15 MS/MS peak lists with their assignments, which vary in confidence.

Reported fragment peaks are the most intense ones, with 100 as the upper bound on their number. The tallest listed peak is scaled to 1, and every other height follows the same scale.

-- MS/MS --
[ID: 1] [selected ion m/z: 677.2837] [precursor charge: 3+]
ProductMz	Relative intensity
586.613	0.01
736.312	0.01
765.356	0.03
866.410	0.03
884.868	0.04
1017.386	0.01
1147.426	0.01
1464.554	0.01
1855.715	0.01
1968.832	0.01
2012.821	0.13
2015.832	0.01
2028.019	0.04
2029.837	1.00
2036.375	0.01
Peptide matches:
  FNWNHC(+57.02)GTM(+15.99)TSEC(+57.02)K(+86.04)R	40%
  none of these	60%
Peak labels: 765.36 y(5), 866.41 y(6), 884.87 y(13)^2+, 1017.39 b(8), 1147.43 b(9)-NH3, 1464.55 b(12)-NH3, 1855.72 b(14), 2029.84 prec

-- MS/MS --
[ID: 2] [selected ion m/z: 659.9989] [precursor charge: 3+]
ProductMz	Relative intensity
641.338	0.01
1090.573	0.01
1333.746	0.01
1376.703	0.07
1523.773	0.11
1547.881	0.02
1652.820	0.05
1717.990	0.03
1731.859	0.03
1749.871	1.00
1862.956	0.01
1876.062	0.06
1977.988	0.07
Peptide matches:
  DLPEFGTQGGVHVHK(+86.04)DR	35%
  none of these	65%
Peak labels: 641.34 y(4), 1090.57 y(9), 1376.70 y(12), 1523.77 y(13), 1652.82 y(14), 1731.86 y(15)-H2O, 1749.87 y(15), 1862.96 y(16), 1977.99 prec

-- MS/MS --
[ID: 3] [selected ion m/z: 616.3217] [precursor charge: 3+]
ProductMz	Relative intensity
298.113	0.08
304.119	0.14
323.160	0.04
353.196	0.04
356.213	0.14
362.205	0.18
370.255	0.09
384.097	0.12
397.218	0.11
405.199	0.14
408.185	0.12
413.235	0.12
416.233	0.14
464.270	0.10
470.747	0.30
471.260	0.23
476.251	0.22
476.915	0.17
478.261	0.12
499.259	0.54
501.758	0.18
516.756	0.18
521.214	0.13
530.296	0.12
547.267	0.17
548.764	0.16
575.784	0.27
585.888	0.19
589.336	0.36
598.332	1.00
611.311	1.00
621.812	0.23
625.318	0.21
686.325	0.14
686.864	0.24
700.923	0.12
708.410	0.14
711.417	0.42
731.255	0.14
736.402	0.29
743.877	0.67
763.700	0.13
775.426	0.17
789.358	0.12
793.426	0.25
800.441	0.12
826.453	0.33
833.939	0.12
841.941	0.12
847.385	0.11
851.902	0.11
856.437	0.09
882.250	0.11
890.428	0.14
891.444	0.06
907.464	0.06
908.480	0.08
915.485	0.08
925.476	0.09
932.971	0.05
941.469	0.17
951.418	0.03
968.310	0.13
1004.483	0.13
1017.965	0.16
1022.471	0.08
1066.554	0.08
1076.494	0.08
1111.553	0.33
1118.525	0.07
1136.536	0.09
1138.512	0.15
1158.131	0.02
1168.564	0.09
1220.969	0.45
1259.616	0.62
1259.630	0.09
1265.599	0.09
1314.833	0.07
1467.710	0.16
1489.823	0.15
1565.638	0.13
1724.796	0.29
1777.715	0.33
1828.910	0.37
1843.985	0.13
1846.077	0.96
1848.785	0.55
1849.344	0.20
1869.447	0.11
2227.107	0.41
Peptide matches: no confident match

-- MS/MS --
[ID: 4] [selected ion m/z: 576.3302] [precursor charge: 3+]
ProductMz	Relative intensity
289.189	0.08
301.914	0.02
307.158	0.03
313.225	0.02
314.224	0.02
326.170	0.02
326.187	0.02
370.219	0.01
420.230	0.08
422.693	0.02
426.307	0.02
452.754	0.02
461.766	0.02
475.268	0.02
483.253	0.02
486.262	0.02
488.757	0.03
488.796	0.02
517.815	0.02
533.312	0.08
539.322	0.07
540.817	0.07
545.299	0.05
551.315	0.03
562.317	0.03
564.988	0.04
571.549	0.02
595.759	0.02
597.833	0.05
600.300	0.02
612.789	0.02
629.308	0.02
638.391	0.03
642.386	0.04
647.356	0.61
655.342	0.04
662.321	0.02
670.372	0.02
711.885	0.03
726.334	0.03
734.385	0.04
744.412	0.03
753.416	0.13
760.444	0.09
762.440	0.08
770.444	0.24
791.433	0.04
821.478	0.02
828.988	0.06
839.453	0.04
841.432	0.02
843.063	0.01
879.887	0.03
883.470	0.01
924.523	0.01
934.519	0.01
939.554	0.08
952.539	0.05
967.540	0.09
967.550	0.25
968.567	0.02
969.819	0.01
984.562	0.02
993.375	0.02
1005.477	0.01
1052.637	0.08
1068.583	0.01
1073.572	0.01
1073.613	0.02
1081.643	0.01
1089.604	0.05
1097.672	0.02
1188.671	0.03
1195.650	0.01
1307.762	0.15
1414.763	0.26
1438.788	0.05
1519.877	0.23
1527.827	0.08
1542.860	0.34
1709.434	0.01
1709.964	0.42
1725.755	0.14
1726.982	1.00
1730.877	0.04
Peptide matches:
  ALKPEVDK(+86.04)LNIMAAK	90%
Order not shown by the fragments: A1-L2, P4-E5, A13-K15
Peak labels: 289.19 y(3), 313.23 b(3), 326.17 internal PEV, 420.23 y(4), 475.27 b(8)-H2O^2+, 533.31 y(5), 539.32 b(5), 540.82 b(9)^2+, 545.30 y(9)^2+, 638.39 b(6), 647.36 y(6), 753.42 b(7), 760.44 y(7), 939.55 a(8), 967.55 b(8), 1089.60 y(9), 1188.67 y(10), 1307.76 b(11), 1414.76 y(12), 1438.79 b(12), 1542.86 y(13), 1726.98 prec

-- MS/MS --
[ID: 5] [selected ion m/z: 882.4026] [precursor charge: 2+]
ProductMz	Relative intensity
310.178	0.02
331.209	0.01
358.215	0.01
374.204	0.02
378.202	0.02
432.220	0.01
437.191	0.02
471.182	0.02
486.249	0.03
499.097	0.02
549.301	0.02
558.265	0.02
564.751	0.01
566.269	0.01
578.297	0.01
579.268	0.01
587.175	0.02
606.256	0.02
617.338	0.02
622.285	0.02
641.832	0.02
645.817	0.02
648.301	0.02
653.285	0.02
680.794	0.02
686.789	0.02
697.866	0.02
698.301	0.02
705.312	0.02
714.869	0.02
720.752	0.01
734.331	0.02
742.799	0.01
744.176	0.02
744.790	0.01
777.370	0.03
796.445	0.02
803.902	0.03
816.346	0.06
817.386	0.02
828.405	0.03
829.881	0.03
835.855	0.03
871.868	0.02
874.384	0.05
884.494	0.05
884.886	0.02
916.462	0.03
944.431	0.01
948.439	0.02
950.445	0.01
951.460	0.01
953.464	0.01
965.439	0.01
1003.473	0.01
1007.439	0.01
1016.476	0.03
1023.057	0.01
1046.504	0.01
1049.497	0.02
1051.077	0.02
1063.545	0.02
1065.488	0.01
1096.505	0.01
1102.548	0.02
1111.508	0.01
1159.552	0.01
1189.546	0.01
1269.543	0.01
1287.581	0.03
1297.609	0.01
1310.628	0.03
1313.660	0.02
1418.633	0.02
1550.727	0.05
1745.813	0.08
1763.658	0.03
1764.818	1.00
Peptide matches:
  MTIMEQK(+86.04)YEGEYR	35%
  none of these	65%
Peak labels: 606.26 b(5), 653.29 y(5), 705.31 b(11)-NH3^2+, 734.33 b(6), 816.35 y(6), 948.44 b(7), 1111.51 b(8), 1269.54 y(9)-H2O, 1287.58 y(9), 1418.63 y(10)

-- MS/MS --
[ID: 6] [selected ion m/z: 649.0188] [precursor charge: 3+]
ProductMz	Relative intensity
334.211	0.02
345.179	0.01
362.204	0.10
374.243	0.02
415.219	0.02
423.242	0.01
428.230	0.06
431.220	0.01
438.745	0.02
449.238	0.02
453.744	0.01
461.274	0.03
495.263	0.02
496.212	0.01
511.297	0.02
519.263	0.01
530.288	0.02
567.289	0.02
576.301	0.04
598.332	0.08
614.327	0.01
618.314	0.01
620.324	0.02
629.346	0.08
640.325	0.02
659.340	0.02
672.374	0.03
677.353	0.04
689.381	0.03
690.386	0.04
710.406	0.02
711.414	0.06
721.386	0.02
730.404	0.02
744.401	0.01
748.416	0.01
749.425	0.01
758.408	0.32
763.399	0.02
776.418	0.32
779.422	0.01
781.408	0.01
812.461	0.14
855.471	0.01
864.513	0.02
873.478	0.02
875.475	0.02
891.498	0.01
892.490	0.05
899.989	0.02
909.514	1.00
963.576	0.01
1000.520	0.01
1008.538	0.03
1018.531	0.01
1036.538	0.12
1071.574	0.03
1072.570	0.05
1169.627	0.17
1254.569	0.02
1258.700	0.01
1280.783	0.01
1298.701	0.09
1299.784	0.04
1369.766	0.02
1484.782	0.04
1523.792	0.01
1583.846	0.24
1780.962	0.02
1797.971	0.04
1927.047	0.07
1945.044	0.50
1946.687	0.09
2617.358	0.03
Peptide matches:
  FK(+86.04)VDLSPYPTISHINK	35%
  none of these	65%
Peak labels: 334.21 a(2), 345.18 b(2)-NH3, 362.20 b(2), 374.24 y(3), 415.22 internal VDLS, 428.23 b(7)-H2O^2+, 461.27 b(3), 511.30 y(4), 567.29 b(9)^2+, 576.30 b(4), 598.33 y(5), 620.32 y(11)-NH3^2+, 659.34 internal PYPTIS, 689.38 b(5), 711.41 y(6), 758.41 b(6)-H2O, 776.42 b(6), 812.46 y(7), 855.47 b(7)-H2O, 873.48 b(7), 891.50 y(8)-H2O, 892.49 y(8)-NH3, 899.99 b(15)^2+, 909.51 y(8), 1008.54 a(8), 1018.53 b(8)-H2O, 1036.54 b(8), 1072.57 y(9), 1169.63 y(10), 1369.77 y(12), 1484.78 y(13), 1583.85 y(14), 1780.96 b(15)-H2O, 1797.97 y(15), 1945.04 prec

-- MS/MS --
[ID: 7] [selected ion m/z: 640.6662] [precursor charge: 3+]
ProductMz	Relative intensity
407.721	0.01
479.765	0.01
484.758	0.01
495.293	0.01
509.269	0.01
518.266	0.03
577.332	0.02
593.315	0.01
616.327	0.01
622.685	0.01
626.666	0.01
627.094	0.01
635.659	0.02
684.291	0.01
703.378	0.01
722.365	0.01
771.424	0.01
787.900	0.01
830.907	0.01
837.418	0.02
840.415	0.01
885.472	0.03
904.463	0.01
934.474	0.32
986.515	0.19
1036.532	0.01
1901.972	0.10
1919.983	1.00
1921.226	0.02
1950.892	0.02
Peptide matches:
  LKDQDK(+86.04)ATPEMVSMLK	30%
  LK(+86.04)DQDKATPEMVSMLK	10%
  none of these	60%
The doubt is over which residue is modified.
Peak labels, assuming the first: 407.72 b(6)^2+, 484.76 b(8)-H2O^2+, 509.27 y(9)-H2O^2+, 518.27 y(9)^2+, 577.33 y(5), 830.91 b(14)^2+, 837.42 y(7), 885.47 b(7), 934.47 y(8), 986.52 b(8), 1919.98 prec

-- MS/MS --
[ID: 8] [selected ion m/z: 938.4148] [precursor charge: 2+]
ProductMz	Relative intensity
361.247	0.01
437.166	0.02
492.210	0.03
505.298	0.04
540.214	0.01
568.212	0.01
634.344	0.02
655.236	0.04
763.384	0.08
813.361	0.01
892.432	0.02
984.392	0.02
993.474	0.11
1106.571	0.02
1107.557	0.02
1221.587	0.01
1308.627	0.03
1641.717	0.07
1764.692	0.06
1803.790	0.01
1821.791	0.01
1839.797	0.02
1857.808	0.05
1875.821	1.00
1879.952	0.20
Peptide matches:
  AYSDMSDLTEEESGK(+86.04)K	90%
Order not shown by the fragments: A1-Y2, S3-D4, S13-G14, K15-K16
Peak labels: 361.25 y(2), 437.17 b(4), 505.30 y(4), 540.21 a(5), 568.21 b(5), 634.34 y(5), 655.24 b(6), 763.38 y(6), 892.43 y(7), 984.39 b(9), 993.47 y(8), 1106.57 y(9), 1221.59 y(10), 1308.63 y(11), 1641.72 y(14), 1875.82 prec

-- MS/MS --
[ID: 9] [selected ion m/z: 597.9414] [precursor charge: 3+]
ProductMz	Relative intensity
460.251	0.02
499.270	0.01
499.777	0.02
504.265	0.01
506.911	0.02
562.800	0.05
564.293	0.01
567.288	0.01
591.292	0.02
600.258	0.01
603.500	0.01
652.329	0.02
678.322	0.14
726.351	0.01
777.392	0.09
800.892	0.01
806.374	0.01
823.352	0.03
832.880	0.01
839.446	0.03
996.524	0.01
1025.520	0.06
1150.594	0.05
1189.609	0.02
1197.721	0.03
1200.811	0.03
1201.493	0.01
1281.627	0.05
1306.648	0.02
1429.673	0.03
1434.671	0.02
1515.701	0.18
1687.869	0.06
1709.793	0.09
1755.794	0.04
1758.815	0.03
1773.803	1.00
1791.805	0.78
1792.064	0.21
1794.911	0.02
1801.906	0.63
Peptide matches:
  EFSM(+15.99)MFK(+86.04)HFDKDK	20%
  EFSM(+15.99)MFKHFDK(+86.04)DK	15%
  none of these	65%
The doubt is over which residue is modified.
Peak labels, assuming the first: 567.29 y(8)-NH3^2+, 652.33 y(5), 823.35 b(12)^2+, 1150.59 y(8), 1281.63 y(9), 1515.70 y(11), 1791.81 prec

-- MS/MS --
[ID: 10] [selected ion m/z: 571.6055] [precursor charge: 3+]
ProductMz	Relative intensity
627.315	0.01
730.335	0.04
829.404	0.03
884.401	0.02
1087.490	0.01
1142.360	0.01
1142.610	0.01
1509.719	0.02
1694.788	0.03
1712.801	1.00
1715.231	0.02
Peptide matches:
  RK(+72.02)EDEVEEWQHR	35%
  none of these	65%
Peak labels: 730.34 b(5), 829.40 b(6), 884.40 y(6), 1087.49 b(8), 1712.80 prec

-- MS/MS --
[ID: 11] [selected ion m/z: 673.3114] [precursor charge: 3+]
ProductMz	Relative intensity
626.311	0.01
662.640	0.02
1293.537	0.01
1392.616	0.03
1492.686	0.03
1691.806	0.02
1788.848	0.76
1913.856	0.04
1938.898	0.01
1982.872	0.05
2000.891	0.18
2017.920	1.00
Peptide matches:
  DNPK(+72.02)VVHAFDM(+15.99)EDLGDK	35%
  none of these	65%
Peak labels: 626.31 b(5), 1293.54 y(11), 1392.62 y(12), 1691.81 y(14), 1788.85 y(15), 2017.92 prec

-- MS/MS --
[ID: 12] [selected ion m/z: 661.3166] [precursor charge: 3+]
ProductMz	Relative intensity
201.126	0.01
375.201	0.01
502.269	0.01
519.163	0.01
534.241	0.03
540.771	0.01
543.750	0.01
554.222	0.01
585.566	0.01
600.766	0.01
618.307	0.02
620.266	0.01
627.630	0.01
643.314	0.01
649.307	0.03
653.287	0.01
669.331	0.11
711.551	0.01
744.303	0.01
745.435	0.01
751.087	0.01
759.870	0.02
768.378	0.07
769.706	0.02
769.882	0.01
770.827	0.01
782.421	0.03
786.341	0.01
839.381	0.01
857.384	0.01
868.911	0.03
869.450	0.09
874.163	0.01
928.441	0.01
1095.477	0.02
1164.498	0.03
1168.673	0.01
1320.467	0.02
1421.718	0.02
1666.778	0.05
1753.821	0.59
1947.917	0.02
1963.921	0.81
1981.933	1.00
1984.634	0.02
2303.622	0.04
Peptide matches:
  EVSMDDHK(+58.01)LSLDELHR	35%
  none of these	65%
Peak labels: 201.13 a(2), 554.22 internal DDHK(+58.01), 600.77 b(10)^2+, 669.33 y(5), 759.87 y(12)-NH3^2+, 768.38 y(12)^2+, 770.83 b(13)-NH3^2+, 782.42 y(6), 869.45 y(7), 1095.48 b(9)-H2O, 1666.78 y(13), 1753.82 y(14), 1981.93 prec

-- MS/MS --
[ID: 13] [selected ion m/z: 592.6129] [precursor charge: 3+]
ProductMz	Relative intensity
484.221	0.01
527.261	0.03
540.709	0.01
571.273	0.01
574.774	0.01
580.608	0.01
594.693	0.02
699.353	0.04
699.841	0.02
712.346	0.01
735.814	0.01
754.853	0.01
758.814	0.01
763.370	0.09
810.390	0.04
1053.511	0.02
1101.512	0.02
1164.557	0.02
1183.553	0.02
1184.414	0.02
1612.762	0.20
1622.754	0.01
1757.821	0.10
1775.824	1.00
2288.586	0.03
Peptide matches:
  YSEK(+86.04)EDKYEEEIK	40%
  none of these	60%
Peak labels: 527.26 y(8)^2+, 754.85 y(11)-NH3^2+, 763.37 y(11)^2+, 810.39 y(6), 1053.51 y(8), 1612.76 y(12), 1775.82 prec

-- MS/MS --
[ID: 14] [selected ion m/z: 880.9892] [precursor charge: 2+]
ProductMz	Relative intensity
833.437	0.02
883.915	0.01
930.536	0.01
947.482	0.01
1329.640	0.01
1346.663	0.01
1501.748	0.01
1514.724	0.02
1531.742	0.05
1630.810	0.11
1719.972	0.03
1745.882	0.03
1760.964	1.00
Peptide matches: not identified

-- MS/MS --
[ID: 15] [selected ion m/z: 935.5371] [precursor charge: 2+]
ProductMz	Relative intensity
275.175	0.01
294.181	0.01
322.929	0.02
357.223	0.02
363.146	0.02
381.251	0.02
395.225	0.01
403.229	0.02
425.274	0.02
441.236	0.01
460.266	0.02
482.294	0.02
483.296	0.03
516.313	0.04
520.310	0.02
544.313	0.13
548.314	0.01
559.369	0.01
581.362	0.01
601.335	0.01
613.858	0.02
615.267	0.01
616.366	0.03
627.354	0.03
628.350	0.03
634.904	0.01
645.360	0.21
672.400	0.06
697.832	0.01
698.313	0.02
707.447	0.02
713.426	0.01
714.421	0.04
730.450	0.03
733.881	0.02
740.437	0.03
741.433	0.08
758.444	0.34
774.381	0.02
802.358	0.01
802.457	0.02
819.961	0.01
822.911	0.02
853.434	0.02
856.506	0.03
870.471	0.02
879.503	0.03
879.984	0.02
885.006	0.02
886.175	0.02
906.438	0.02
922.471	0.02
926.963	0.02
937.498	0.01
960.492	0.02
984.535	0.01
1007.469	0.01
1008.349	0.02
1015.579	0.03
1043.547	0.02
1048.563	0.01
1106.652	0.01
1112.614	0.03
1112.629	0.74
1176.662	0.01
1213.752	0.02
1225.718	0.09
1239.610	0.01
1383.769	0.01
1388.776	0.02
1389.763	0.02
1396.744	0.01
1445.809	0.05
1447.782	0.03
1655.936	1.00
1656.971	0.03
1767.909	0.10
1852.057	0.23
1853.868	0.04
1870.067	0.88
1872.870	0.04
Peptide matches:
  LTPIGYIPK(+86.04)ENALNLK	90%
Order not shown by the fragments: L1-T2, P3-I4, K9-E10, N11-A12, L13-K16
Peak labels: 294.18 b(3)-H2O, 425.27 b(4), 441.24 internal PK(+86.04)E, 482.29 b(5), 544.31 internal PIGYI, 548.31 y(9)-NH3^2+, 627.35 b(6)-H2O, 645.36 b(6), 672.40 y(6), 730.45 a(7), 740.44 b(7)-H2O, 758.44 b(7), 819.96 y(14)-NH3^2+, 870.47 y(15)-NH3^2+, 1015.58 y(8), 1112.63 y(9), 1225.72 y(10), 1383.77 b(12), 1388.78 y(11), 1445.81 y(12), 1655.94 y(14), 1870.07 prec

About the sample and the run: The sample originates from Mus musculus. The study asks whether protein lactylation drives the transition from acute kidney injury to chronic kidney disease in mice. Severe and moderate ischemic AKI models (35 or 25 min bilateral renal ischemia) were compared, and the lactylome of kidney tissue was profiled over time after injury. Protein cleavage by trypsin. What were the spectra measured on? timsTOF Pro. Note that fragments of known charge are reported as if singly charged.